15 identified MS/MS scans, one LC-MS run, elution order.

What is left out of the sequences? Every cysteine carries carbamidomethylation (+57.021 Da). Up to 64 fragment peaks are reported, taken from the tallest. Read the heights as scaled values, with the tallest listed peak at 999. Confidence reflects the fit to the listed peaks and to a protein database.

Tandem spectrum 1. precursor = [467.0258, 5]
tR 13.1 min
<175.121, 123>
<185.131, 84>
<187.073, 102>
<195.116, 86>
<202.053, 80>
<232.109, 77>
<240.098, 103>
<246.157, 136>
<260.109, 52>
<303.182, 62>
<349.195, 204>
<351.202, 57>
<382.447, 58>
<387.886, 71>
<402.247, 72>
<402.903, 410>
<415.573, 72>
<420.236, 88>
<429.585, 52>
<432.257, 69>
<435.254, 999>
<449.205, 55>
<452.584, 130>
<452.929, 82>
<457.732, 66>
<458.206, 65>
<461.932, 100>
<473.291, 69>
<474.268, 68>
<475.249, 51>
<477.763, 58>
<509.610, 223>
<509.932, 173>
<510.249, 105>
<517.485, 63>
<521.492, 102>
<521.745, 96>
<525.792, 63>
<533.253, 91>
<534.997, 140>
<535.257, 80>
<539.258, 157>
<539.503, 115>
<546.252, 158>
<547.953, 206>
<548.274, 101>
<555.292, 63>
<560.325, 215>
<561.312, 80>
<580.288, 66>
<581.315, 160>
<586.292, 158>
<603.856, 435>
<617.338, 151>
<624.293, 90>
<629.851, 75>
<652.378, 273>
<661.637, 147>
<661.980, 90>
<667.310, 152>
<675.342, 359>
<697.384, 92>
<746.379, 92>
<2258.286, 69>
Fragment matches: 175.12 y1+ | 303.18 y2+ | 402.25 y3+ | 473.29 y4+ | 560.33 y5+ | 697.38 y6+ | 349.20 y6++ | 477.76 y8++ | 509.61 y13+++ | 547.95 y14+++ | 586.29 y15+++ | 624.29 y16+++ | 667.31 y17+++ | 185.13 b2+
Ranked matches:
* IAM(ox)ENDDGRTEEEKHSAVQR (confidence 0.90)

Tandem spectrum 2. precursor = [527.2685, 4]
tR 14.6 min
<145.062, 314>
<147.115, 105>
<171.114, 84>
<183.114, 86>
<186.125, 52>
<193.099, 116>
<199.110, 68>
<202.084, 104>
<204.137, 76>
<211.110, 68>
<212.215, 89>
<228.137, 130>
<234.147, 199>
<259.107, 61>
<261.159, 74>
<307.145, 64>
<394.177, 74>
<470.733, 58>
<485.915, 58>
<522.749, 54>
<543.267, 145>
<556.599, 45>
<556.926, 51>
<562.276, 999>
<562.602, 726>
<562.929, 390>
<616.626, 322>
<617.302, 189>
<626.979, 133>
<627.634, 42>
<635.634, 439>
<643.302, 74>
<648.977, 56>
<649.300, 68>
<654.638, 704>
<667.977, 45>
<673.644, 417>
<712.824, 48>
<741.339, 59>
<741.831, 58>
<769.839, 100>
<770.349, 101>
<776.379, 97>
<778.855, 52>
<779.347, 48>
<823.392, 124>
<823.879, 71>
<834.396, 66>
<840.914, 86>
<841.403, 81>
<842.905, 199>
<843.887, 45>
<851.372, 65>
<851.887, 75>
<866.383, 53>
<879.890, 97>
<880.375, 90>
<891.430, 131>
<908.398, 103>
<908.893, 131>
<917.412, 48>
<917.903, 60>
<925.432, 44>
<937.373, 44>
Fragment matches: 147.12 y1+ | 234.15 y2+ | 776.38 y14++ | 840.91 y15++ | 891.43 y16++ | 626.98 y17+++ | 228.14 b2+ | 211.11 b2-NH3+
Ranked matches:
* INPTESTSKAEENEKVDSK (confidence 0.90)

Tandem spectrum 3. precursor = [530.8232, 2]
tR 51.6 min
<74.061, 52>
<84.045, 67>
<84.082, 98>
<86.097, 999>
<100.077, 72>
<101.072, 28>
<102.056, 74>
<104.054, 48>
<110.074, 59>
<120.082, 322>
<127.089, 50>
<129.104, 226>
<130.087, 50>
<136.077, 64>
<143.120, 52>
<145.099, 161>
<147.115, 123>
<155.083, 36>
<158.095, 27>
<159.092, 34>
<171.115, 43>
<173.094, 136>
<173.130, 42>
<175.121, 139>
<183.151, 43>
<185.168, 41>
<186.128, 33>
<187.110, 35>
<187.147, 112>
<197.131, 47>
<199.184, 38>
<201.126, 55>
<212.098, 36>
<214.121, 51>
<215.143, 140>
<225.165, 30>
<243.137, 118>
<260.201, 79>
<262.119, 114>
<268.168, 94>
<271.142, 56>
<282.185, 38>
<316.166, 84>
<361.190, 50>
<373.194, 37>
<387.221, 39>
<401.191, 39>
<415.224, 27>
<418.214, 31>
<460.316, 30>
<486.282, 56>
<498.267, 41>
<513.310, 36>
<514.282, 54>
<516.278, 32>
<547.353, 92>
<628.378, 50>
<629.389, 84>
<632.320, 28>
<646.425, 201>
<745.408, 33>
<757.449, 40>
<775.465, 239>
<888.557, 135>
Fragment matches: 147.12 y1+ | 260.20 y2+ | 460.32 y4+ | 547.35 y5+ | 646.43 y6+ | 775.47 y7+ | 888.56 y8+ | 173.09 b2+ | 415.22 b4+ | 129.10 y1-H2O+ | 130.09 y1-NH3+ | 629.39 y6-NH3+ | 757.45 y7-H2O+ | 155.08 b2-H2O+ | 268.17 b3-H2O+ | 145.10 a2+ | 173.13 int SI-CO | 187.11 int VS | 187.15 int TL-CO | 197.13 int TL-H2O | 201.13 int SI | 215.14 int TL | 243.14 int LE | 74.06 T immonium | 84.05 E-H2O immonium | 84.08 K-NH3 immonium | 86.10 L/I immonium | 102.06 E immonium
Ranked matches:
* ATLEVSSIIK (confidence 0.99)

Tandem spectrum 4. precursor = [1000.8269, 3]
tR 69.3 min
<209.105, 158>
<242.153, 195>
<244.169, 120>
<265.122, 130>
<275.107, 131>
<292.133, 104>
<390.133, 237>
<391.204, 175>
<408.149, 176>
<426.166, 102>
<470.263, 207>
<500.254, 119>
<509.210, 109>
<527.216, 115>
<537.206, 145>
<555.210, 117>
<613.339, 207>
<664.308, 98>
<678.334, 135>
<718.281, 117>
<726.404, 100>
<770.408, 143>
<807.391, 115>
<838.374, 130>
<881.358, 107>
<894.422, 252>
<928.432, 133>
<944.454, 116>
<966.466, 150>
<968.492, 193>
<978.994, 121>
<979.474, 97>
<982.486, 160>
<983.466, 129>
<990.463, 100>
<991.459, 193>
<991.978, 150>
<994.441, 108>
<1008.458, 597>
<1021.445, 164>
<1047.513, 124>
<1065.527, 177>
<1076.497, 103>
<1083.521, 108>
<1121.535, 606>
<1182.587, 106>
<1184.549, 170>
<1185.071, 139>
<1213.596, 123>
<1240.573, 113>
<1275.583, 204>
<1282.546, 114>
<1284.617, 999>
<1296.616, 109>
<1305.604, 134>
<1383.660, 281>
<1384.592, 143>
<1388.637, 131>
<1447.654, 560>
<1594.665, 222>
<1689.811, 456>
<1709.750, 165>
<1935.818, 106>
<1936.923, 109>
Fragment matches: 664.31 y5+ | 1021.45 y8+ | 1282.55 y10+ | 1275.58 y21++ | 209.11 b2+ | 838.37 b7+ | 966.47 b8+ | 1065.53 b9+ | 1047.51 b9-H2O+ | 1240.57 b21-NH3++
Ranked matches:
* HALEEEEKVPVEQVTNFEEVCDEIK (confidence 0.90)

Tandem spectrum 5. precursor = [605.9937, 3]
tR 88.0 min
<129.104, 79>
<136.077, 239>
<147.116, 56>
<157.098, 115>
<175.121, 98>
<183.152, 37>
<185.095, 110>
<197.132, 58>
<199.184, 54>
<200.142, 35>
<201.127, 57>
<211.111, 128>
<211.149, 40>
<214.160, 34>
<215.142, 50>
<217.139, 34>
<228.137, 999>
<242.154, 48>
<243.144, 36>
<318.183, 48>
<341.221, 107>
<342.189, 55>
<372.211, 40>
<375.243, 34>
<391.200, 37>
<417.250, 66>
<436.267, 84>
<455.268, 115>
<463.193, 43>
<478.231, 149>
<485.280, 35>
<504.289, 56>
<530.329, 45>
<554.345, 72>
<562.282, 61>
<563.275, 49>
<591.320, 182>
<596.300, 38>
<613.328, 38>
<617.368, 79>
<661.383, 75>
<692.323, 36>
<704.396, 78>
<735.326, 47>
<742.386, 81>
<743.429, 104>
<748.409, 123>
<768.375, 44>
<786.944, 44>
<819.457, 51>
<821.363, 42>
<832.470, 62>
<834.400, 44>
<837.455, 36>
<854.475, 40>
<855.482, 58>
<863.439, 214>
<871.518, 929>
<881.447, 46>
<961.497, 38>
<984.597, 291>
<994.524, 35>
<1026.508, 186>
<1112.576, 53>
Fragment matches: 175.12 y1+ | 391.20 y3+ | 478.23 y4+ | 591.32 y5+ | 704.40 y6+ | 832.47 y7+ | 961.50 y8+ | 243.14 b2+ | 485.28 b4+ | 613.33 b5+ | 742.39 b6+ | 855.48 b7+ | 1112.58 b9+ | 596.30 b5-NH3+ | 837.46 b7-H2O+ | 748.41 b13-NH3++
Ranked matches:
* NKEIQELEQLLSSER (confidence 0.90)

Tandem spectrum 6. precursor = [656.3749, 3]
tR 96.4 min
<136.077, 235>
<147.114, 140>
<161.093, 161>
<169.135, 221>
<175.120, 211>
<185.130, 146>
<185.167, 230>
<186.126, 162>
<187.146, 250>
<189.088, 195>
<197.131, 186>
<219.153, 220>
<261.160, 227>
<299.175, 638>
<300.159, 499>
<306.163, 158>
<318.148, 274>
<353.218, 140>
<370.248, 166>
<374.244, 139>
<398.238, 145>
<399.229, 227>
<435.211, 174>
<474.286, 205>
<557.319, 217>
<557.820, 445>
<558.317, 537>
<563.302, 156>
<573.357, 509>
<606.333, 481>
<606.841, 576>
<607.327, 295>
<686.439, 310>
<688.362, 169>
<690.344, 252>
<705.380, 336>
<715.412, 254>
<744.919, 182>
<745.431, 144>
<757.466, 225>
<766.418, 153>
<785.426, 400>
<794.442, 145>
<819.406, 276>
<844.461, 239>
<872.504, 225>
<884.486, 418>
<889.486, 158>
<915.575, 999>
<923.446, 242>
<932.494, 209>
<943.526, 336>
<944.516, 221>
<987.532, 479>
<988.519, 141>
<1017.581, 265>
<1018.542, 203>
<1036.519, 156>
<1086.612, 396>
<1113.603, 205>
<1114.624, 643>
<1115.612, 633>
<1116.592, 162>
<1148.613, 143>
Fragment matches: 147.11 y1+ | 261.16 y2+ | 374.24 y3+ | 715.41 y7+ | 844.46 y8+ | 943.53 y9+ | 300.16 b3+ | 399.23 b4+ | 606.33 y12-NH3++
Ranked matches:
* ADLVIVGAEGVVENGGIINK (confidence 0.90)

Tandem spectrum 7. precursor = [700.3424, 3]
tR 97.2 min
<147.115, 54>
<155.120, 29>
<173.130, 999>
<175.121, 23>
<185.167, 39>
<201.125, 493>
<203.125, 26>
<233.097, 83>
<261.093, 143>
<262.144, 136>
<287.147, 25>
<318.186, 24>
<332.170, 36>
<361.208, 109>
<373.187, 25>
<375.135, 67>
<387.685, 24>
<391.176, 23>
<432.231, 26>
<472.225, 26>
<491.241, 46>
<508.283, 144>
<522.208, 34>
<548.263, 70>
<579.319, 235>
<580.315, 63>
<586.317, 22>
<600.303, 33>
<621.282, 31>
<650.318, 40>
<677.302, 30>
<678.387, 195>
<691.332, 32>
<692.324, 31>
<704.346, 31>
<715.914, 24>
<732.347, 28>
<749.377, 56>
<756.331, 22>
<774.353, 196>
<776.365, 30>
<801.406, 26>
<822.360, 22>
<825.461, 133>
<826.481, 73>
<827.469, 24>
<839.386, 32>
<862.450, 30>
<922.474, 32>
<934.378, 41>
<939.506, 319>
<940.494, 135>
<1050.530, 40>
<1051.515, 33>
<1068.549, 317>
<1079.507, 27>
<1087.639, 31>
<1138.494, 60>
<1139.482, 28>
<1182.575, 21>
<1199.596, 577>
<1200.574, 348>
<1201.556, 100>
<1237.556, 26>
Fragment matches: 147.12 y1+ | 491.24 y4+ | 548.26 y5+ | 677.30 y6+ | 774.35 y7+ | 387.69 y7++ | 934.38 y8+ | 1138.49 y10+ | 1237.56 y11+ | 373.19 b3+ | 586.32 b5+ | 749.38 b6+ | 862.45 b7+ | 756.33 y7-H2O+ | 732.35 b6-NH3+ | 185.17 a2+
Ranked matches:
* VICVNYLVGFCPEGPSCK (confidence 0.90)

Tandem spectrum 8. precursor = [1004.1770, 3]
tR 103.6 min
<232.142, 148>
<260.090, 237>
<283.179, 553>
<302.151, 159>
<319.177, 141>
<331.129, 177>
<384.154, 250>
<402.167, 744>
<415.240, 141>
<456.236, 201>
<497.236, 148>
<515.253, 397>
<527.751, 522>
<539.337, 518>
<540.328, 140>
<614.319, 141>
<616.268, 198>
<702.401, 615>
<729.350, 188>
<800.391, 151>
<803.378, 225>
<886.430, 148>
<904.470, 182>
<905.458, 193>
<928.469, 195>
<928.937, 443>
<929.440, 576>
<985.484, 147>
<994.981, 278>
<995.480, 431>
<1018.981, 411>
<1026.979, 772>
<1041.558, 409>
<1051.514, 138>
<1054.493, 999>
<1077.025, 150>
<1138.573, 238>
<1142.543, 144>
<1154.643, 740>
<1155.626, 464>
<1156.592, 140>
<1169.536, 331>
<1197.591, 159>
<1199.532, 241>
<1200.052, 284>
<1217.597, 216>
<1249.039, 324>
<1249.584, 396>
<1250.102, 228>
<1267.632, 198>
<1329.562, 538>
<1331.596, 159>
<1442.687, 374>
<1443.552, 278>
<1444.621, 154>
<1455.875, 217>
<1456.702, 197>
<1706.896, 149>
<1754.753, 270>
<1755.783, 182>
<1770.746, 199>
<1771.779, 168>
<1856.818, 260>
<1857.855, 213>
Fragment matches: 232.14 y2+ | 319.18 y3+ | 456.24 y4+ | 616.27 y5+ | 729.35 y6+ | 1054.49 y9+ | 527.75 y9++ | 1329.56 y11+ | 928.94 y16++ | 985.48 y17++ | 928.47 b8+ | 1041.56 b9+ | 1154.64 b10+ | 302.15 y3-NH3+ | 415.24 int LPGF | 929.44 y16++ isotope
Ranked matches:
* LKGIEEEEILPGFILCDPNNLCHSGR (confidence 0.90)
Probably co-isolated: SGDAAIVDMVPGKPM(ox)CVESFSDYPPLGR, charge 3, m/z 1004.48; its peaks: 260.09 b3+ | 331.13 b4+ | 402.17 b5+ | 515.25 b6+ | 539.34 y5+ | 614.32 b7+ | 702.40 y6+

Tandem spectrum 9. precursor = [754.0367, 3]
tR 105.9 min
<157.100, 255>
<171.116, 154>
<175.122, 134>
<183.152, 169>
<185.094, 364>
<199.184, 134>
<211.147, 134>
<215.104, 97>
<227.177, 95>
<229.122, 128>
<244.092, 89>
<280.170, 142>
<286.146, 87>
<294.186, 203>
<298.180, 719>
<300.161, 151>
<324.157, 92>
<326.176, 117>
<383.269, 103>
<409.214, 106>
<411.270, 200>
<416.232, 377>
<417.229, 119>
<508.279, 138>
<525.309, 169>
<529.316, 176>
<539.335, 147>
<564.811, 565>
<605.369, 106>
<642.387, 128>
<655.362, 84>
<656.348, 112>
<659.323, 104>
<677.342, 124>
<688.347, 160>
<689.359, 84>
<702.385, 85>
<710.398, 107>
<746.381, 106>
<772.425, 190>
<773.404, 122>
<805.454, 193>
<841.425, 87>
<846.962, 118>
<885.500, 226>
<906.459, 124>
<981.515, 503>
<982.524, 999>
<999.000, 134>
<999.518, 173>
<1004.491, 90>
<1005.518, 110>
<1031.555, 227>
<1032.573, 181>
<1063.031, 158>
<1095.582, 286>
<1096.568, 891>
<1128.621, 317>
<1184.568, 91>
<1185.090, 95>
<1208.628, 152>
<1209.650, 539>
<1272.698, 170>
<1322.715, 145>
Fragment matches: 175.12 y1+ | 416.23 y4+ | 529.32 y5+ | 642.39 y6+ | 805.45 y7+ | 1031.56 y9+ | 1128.62 y10+ | 564.81 y10++ | 171.12 b2+ | 300.16 b3+ | 906.46 y16-H2O++
Ranked matches:
* GLEMDPIDCTPPEYILPGSR (confidence 0.90)

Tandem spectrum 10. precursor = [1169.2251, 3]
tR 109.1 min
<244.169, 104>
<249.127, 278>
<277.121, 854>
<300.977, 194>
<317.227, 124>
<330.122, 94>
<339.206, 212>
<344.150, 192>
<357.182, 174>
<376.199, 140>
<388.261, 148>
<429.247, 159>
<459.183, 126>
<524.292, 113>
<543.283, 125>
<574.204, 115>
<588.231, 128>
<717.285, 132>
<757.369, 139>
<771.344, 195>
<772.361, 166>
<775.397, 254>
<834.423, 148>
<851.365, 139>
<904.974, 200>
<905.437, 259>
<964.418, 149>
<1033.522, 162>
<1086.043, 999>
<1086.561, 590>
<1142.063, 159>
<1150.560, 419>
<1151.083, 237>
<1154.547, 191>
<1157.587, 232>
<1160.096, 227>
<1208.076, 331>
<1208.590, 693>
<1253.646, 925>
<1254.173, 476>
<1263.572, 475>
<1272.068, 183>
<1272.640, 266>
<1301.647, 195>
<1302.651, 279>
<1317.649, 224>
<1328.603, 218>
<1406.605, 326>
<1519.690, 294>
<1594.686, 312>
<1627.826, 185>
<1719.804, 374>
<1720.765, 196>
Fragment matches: 775.40 y8+ | 1406.61 y13+ | 1519.69 y14+ | 1719.80 y16+ | 1086.04 y20++ | 1150.56 y21++ | 1208.08 y22++ | 277.12 b2+ | 757.37 y8-H2O+ | 1142.06 y21-NH3++ | 1263.57 y23-NH3++ | 588.23 b5-H2O+
Ranked matches:
* FEVDDEDLQDEPLQITVLDHDTYSANDAIGK (confidence 0.90)

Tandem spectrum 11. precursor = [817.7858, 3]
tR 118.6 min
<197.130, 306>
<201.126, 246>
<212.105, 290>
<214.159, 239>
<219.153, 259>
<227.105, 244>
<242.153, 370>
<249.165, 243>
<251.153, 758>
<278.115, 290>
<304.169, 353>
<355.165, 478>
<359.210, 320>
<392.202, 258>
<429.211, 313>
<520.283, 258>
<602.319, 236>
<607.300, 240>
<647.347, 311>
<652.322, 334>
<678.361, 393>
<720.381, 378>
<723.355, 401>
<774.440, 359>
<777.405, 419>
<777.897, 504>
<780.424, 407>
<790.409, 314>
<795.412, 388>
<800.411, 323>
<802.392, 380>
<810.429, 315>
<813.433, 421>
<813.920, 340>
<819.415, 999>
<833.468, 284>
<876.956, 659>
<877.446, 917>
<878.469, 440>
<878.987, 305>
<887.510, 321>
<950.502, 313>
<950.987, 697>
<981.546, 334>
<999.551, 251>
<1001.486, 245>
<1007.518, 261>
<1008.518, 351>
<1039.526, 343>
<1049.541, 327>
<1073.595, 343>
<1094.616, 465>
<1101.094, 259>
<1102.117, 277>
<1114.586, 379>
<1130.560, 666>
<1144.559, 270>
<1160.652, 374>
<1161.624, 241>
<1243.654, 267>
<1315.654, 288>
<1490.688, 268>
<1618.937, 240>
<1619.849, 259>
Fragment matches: 774.44 y6+ | 1160.65 y10+ | 1101.09 y19++ | 251.15 b2+ | 607.30 b5+ | 720.38 b6+ | 833.47 b7+ | 1049.54 b9+
Ranked matches:
* LHNNQLISELESSVIKLEEQK (confidence 0.90)

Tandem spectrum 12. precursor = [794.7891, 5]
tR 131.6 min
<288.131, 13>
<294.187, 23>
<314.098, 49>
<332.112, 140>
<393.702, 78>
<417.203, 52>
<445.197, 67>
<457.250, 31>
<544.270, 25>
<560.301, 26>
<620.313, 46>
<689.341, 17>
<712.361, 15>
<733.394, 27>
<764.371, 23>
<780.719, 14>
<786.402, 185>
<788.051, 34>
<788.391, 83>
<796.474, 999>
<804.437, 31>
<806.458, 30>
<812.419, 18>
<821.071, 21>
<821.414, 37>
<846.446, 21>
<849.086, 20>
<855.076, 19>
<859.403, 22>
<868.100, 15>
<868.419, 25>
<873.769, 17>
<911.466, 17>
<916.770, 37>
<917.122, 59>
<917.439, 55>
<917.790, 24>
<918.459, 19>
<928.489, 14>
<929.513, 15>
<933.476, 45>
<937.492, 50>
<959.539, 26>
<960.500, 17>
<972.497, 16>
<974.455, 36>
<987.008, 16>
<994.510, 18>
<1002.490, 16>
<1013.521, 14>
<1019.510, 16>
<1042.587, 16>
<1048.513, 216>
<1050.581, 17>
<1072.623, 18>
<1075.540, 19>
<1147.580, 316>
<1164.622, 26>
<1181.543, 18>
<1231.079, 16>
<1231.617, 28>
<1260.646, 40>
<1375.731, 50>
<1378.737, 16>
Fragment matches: 560.30 y4+ | 689.34 y5+ | 786.40 y6+ | 393.70 y6++ | 917.44 y7+ | 974.46 y8+ | 712.36 b6+ | 868.42 b15++ | 764.37 b20+++ | 1181.54 b21++ | 788.05 b21+++ | 1231.08 b22++ | 821.07 b22+++ | 873.77 b24+++ | 916.77 b25+++ | 859.40 b15-H2O++ | 788.39 b21+++ isotope
Ranked matches:
* ERPEISPPSDFEHTIHVGFDAVTGEFTGMPEQWAR (confidence 0.90)

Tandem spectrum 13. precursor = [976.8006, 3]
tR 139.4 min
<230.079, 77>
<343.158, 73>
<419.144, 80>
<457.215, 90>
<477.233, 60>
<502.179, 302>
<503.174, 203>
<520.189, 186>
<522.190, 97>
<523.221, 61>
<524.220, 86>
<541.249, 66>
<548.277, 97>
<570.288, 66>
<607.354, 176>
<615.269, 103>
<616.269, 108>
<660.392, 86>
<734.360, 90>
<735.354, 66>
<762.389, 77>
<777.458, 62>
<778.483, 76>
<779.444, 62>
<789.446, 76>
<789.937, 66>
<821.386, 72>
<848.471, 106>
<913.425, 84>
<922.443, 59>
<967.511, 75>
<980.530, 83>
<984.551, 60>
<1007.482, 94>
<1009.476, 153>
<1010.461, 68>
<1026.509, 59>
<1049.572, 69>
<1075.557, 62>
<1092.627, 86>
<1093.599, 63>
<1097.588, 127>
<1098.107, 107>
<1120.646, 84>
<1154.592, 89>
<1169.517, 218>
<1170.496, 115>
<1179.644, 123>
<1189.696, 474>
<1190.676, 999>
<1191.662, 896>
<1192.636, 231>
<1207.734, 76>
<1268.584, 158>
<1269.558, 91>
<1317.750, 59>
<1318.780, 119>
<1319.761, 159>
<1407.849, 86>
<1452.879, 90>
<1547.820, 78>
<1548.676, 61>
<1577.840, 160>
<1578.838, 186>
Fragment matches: 477.23 y4+ | 548.28 y5+ | 734.36 y6+ | 821.39 y7+ | 922.44 y8+ | 1009.48 y9+ | 1169.52 y10+ | 541.25 b7+ | 913.43 b10+ | 1026.51 b11+ | 1154.59 b12+ | 523.22 b7-H2O+ | 524.22 b7-NH3+ | 1268.58 b13-NH3+
Ranked matches:
* GPGGNSAPFQLQMFDIVCSTSWANTDK (confidence 0.90)

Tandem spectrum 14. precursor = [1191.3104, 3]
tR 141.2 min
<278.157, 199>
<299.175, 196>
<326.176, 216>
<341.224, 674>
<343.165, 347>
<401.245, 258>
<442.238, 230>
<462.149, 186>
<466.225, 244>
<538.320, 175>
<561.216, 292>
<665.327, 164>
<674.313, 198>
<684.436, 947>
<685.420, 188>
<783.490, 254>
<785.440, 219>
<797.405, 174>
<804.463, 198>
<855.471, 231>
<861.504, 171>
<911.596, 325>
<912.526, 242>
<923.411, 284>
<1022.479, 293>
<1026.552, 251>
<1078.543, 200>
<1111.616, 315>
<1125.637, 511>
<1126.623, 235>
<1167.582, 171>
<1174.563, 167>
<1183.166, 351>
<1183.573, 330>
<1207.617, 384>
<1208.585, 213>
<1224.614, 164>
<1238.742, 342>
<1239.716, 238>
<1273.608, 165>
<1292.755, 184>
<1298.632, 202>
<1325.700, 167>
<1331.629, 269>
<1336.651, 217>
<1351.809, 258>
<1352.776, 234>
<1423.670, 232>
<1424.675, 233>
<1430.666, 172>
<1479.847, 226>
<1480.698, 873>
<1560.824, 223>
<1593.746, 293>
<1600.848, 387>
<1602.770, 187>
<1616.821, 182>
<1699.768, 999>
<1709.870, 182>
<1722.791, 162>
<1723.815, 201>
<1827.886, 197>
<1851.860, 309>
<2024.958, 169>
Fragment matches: 278.16 y2+ | 466.23 y4+ | 665.33 y6+ | 923.41 y8+ | 1022.48 y9+ | 1207.62 y11+ | 1336.65 y12+ | 1423.67 y13+ | 1480.70 y14+ | 1593.75 y15+ | 797.41 y15++ | 1722.79 y16+ | 1851.86 y17+ | 1167.58 y21++ | 341.22 b3+ | 1125.64 b10+ | 1238.74 b11+ | 1351.81 b12+ | 804.46 b14++ | 1183.17 b21++ | 538.32 b5-NH3+ | 1424.68 y13+ isotope
Ranked matches:
* IQVLTDKIDVLLQQIEELGSEGKVEEAQGMMK (confidence 0.90)

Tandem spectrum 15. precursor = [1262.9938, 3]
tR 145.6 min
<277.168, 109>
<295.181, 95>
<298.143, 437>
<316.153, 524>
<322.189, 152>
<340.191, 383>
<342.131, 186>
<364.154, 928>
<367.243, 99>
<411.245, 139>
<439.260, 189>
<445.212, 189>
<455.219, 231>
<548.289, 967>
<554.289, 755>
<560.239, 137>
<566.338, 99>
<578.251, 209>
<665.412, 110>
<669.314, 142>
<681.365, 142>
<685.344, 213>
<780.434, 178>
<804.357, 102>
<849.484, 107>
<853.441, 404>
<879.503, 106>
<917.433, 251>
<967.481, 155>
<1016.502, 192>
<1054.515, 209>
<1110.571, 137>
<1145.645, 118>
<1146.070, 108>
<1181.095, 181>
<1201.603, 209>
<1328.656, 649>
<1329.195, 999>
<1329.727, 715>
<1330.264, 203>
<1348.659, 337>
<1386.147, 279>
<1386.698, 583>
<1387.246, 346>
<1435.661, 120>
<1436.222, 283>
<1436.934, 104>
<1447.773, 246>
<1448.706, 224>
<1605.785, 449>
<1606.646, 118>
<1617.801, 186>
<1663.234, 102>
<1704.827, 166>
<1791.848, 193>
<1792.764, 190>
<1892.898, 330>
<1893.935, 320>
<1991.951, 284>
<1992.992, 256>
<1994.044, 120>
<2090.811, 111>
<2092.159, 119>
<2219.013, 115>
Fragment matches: 322.19 y2+ | 548.29 y4+ | 685.34 y5+ | 853.44 y7+ | 967.48 y8+ | 1054.52 y9+ | 1201.60 y10+ | 1348.66 y11+ | 1617.80 y14+ | 1181.10 y23++ | 316.15 b3+ | 578.25 b5+ | 804.36 b7+ | 917.43 b8+ | 1016.50 b9+ | 298.14 b3-H2O+ | 445.21 b4-H2O+ | 560.24 b5-H2O+ | 340.19 int PEL | 342.13 int DPE | 364.15 int TFD | 439.26 int PELV | 455.22 int DPEL | 554.29 int PELVD
Ranked matches:
* DVTFDPELVDPVVAAGAVVTSSGIVFFSNPAHPEFR (confidence 0.90)

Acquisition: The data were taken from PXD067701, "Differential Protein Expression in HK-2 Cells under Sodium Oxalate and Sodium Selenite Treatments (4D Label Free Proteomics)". The sample derives from Homo sapiens. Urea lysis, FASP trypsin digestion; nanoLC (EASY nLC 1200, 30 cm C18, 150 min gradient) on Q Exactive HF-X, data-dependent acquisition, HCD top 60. Recorded for this sample: strain: HK-2; material: cells. Digestion enzyme: trypsin. Frag. method: HCD.